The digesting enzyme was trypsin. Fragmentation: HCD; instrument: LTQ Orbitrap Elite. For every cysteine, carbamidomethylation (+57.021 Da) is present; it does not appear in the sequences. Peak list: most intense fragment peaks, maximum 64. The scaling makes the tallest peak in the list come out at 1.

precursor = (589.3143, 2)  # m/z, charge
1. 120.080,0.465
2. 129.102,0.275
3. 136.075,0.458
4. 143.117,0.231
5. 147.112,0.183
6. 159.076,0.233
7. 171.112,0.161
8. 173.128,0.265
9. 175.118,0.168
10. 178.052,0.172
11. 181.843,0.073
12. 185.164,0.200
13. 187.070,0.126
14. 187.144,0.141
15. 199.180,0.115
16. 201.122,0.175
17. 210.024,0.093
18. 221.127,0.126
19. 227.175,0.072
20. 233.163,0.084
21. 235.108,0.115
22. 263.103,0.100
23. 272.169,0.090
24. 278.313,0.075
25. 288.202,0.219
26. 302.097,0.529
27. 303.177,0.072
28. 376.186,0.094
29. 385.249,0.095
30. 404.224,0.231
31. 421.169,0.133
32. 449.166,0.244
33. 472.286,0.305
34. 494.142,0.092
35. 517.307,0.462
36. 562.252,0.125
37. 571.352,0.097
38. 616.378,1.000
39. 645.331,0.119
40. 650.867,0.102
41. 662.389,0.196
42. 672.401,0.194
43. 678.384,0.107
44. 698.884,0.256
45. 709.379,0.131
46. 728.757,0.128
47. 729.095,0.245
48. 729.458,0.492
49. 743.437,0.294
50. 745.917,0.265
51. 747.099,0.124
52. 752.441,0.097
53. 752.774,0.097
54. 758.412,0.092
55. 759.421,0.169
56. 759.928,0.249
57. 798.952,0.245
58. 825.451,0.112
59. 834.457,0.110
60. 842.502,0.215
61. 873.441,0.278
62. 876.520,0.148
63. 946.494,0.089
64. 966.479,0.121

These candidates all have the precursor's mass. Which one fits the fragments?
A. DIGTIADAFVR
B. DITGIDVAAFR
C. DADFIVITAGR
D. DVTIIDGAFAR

C: DADFIVITAGR.

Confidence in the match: high
Peak identities: F immonium = 120.080; a2 = 159.076; y1 = 175.118; b2 = 187.070; b3 = 302.097; y3 = 303.177; internal DFI = 376.186; y4 = 404.224; a4 = 421.169; b4 = 449.166; y5 = 517.307; b5 = 562.252; y6 = 616.378; y7 = 729.458; y8 = 876.520; b9 = 946.494